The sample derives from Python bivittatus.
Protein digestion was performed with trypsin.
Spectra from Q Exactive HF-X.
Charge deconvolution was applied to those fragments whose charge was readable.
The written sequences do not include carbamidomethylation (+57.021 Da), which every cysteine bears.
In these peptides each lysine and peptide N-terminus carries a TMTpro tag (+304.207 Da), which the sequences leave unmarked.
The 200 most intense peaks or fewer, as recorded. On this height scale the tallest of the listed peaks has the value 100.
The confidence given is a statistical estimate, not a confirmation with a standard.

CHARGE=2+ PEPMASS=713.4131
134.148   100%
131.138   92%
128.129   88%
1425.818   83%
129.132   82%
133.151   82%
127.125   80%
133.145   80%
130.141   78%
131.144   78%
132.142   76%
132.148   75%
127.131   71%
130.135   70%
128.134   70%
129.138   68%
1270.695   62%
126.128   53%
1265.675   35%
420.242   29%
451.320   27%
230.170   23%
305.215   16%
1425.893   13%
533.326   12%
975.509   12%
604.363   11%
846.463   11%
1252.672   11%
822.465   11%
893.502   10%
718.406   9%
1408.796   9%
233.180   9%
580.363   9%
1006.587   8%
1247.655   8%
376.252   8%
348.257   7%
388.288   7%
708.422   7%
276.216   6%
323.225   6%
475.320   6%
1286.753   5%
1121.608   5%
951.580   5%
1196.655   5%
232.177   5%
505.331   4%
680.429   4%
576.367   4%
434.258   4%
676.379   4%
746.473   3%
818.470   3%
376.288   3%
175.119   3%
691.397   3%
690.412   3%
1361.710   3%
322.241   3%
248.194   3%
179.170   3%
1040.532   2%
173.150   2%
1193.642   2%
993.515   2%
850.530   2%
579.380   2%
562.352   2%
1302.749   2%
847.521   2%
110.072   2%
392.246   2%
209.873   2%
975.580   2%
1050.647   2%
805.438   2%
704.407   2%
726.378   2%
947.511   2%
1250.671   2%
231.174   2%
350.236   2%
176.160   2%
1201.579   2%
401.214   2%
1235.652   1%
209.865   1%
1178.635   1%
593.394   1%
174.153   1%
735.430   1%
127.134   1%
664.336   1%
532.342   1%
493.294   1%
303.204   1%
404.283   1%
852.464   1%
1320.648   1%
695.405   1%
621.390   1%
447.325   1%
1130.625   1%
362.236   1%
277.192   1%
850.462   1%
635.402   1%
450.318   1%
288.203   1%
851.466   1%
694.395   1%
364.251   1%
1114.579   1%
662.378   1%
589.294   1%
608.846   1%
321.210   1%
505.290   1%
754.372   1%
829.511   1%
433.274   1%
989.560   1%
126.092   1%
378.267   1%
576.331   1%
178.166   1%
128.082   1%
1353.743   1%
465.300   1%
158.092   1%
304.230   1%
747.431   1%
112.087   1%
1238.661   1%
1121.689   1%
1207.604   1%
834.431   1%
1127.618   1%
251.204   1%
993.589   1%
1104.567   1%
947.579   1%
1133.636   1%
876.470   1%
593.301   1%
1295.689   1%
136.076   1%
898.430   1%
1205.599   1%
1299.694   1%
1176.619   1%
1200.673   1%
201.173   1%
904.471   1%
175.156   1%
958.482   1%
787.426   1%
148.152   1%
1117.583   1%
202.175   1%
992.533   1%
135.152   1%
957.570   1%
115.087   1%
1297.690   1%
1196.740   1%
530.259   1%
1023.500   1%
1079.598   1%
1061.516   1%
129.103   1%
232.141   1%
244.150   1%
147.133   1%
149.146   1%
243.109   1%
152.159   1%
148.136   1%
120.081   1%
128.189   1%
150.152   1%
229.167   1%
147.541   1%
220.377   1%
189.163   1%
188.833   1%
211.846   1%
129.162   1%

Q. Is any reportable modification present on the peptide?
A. No, there is none to report.

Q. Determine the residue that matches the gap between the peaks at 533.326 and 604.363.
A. Here the gap is 71.037, a match for alanine (A) with its residue mass of 71.037.

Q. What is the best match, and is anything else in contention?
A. DIANQEK
ID confidence: 0.99

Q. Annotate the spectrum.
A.
reporter ion: 126.128
reporter ion: 127.125
reporter ion: 127.131
reporter ion: 127.134
reporter ion: 128.129
reporter ion: 128.134
reporter ion: 129.132
reporter ion: 129.138
reporter ion: 130.135
reporter ion: 130.141
reporter ion: 131.138
reporter ion: 131.144
reporter ion: 132.142
reporter ion: 132.148
reporter ion: 133.145
reporter ion: 133.151
reporter ion: 134.148
reporter ion: 135.152
whole tag: 305.215
a1+: 392.246
b1+: 420.242
y1+: 451.320
a2+: 505.331
b2+: 533.326
y2-H2O+: 562.352
a3+: 576.367
y2+: 580.363
b3+: 604.363
y3-H2O+: 690.412
y3-NH3+: 691.397
precursor-H2O++: 704.407
y3+: 708.422
b4+: 718.406
y4-NH3+: 805.438
a5+: 818.470
y4+: 822.465
b5+: 846.463
y5-NH3+: 876.470
y5+: 893.502
a6+: 947.511
b6-NH3+: 958.482
b6+: 975.509
y6-NH3+: 989.560
y6+: 1006.587
precursor+: 1425.818